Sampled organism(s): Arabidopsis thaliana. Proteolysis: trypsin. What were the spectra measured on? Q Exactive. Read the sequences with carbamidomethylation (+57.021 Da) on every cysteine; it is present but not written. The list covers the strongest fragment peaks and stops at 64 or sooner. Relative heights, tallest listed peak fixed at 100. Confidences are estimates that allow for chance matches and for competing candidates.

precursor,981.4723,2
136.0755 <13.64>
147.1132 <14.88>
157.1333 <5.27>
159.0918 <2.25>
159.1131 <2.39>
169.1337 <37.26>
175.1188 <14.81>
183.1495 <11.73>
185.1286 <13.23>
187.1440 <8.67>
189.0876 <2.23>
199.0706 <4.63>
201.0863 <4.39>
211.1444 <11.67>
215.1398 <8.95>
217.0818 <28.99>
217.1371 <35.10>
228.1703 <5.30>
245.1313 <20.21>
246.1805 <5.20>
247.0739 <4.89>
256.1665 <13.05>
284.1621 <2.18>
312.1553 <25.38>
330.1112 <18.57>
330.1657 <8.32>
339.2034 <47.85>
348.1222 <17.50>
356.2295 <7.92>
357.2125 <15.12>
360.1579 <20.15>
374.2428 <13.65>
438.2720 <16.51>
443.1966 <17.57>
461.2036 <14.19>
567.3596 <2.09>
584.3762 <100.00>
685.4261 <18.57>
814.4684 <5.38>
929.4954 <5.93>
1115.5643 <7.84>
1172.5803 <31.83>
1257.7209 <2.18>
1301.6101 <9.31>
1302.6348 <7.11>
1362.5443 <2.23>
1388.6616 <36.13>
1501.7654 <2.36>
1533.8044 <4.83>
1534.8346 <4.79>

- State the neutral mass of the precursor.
  (m/z − 1.00728) × 2 = 1960.930 Da.

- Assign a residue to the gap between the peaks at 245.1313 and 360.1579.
  A residue mass of 115.0269, that of aspartate (D), matches the observed gap of 115.0266.

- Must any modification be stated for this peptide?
  No reportable modification.

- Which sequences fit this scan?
  LMDTLSEGGEDETPLQVK - confident, 99%

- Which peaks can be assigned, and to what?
  y5	584.3762
internal PLQ	339.2034
y13	1388.6616
a2	217.1371
y11	1172.5803
internal DT	217.0818
internal DTL-H2O	312.1553
b2	245.1313
b3	360.1579
internal MDT-H2O	330.1112
y6	685.4261
b4-H2O	443.1966
internal MDT	348.1222
internal PLQV	438.2720
y3-NH3	357.2125
y1	147.1132
b4	461.2036
y3	374.2428
internal PL-CO	183.1495
internal PL	211.1444
y12	1301.6101
internal TL	215.1398
internal TL-CO	187.1440
internal DTL	330.1657
y3-H2O	356.2295
y10	1115.5643
y8	929.4954
y7	814.4684
y2-H2O	228.1703
y2	246.1805
internal MD	247.0739
internal DT-H2O	199.0706
y14	1501.7654
internal DT-CO	189.0876
y5-NH3	567.3596

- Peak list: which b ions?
  b2, b3 and b4.

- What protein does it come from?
  Putative calcium-transporting ATPase 11, plasma membrane-type (ACA11, Q9M2L4), residues 327 to 344 (shared; other genes: 2).

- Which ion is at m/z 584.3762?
  The signal at m/z 584.3762 corresponds to y5, namely the last 5 residues (PLQVK), charge 1+.